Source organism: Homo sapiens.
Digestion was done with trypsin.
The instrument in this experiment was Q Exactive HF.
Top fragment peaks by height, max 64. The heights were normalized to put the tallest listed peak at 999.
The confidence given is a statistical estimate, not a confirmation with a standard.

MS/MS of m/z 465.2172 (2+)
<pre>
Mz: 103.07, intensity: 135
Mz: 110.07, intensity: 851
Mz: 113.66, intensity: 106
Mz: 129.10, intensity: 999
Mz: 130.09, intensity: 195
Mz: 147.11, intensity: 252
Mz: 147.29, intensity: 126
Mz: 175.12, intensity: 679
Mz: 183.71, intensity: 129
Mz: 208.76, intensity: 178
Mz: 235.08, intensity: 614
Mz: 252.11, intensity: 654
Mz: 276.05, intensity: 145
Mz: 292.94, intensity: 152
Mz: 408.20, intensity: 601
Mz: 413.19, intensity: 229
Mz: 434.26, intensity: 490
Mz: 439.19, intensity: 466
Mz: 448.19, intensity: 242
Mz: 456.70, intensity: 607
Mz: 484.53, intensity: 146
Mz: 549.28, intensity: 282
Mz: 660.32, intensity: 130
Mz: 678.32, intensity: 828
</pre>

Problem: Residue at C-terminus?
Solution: Arginine (R)

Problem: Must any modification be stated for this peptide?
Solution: No, none.

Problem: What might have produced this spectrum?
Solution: NHEDKMR
Est. probability: 98%
Alternatives: none found

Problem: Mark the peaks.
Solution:
  110.07 imm. H
  678.32 y5
  175.12 y1
  252.11 b2
  235.08 b2-NH3
  456.70 p-NH3 2+
  408.20 y6 2+
  434.26 y3
  549.28 y4
  660.32 y5-H2O

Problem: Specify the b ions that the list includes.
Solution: b2.

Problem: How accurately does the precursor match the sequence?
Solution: Computed m/z 465.2165, giving +1.4 ppm error.

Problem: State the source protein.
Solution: EH domain-containing protein 3 (EHD3, Q9NZN3), residues 209 to 215.

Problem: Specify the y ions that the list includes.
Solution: y1, y3, y4, y5 and y6.